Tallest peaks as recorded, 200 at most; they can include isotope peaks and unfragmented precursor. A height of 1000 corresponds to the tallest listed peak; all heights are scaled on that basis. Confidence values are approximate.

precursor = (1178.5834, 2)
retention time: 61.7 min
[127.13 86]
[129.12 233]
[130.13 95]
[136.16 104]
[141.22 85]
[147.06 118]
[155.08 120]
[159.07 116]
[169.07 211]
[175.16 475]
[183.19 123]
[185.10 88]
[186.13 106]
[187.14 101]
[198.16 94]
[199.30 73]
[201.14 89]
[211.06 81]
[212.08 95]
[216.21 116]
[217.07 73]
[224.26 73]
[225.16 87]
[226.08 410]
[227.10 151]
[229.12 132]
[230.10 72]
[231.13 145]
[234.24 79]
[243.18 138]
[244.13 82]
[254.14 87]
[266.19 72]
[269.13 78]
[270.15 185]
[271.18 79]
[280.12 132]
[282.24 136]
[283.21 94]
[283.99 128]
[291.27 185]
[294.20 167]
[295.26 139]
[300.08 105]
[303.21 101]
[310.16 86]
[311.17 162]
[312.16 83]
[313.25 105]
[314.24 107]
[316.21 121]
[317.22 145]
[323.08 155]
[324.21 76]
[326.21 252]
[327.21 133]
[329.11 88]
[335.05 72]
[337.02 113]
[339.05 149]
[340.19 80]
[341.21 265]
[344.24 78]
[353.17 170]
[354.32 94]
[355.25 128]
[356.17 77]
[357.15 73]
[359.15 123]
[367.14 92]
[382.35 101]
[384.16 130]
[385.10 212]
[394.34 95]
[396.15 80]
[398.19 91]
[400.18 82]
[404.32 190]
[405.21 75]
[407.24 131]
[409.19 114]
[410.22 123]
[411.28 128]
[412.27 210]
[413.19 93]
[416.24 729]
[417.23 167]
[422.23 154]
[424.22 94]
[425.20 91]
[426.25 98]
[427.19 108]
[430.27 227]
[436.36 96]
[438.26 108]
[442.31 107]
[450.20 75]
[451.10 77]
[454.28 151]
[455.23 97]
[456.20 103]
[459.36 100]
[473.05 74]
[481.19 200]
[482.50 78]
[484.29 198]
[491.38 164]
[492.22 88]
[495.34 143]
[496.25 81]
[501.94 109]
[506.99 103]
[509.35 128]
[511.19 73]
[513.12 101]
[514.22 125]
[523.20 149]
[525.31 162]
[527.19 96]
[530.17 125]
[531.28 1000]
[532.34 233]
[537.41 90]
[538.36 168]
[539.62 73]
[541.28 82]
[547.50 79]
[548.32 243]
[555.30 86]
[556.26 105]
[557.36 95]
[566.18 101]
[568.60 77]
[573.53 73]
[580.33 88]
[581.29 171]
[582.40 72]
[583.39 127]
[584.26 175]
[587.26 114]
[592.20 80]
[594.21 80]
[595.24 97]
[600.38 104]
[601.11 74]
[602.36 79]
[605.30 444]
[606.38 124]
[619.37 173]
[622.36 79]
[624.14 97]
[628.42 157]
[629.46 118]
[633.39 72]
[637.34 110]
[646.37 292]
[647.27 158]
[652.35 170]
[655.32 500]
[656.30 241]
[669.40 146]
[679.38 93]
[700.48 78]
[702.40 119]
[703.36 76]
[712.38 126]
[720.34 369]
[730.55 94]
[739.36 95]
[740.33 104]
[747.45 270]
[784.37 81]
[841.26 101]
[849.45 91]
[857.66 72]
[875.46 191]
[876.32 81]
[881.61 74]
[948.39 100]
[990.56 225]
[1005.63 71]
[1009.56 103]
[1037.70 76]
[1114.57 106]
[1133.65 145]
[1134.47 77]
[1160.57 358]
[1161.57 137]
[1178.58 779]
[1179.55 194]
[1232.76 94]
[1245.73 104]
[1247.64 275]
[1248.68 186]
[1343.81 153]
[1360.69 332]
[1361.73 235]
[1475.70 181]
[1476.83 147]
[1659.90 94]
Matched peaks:
m/z 175.16: y1
m/z 216.21: a3
m/z 226.08: b3-H2O
m/z 244.13: b3
m/z 303.21: y2
m/z 341.21: b4-H2O
m/z 359.15: b4
m/z 398.19: b5-H2O
m/z 416.24: y3 or b5
m/z 513.12: b6
m/z 531.28: y4
m/z 532.34: y4 iso1
m/z 556.26: a7
m/z 566.18: b7-H2O
m/z 584.26: b7
m/z 646.37: y5
m/z 647.27: y5 iso1
m/z 679.38: b8-H2O
m/z 740.33: a9
m/z 747.45: y6
m/z 881.61: b10
m/z 990.56: y8
m/z 1160.57: y10
m/z 1161.57: y10 iso1
m/z 1247.64: y11
m/z 1248.68: y11 iso1
m/z 1360.69: y12
m/z 1361.73: y12 iso1
m/z 1475.70: y13
m/z 1476.83: y13 iso1
m/z 1659.90: y15
Proposed peptides:
- GGEDGPAIAIDLSGINETN(+0.98)DLKR (prob. 0.60)
- GGEDGPAAIIDLSGINETN(+0.98)DLKR (prob. 0.05)

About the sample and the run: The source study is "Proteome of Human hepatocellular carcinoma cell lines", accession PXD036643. The sample was obtained from Homo sapiens. Peptides were produced with trypsin as the protease. Precursors were fragmented using HCD; instrument: Q Exactive HF. Fragment m/z values are accurate only to about 0.5.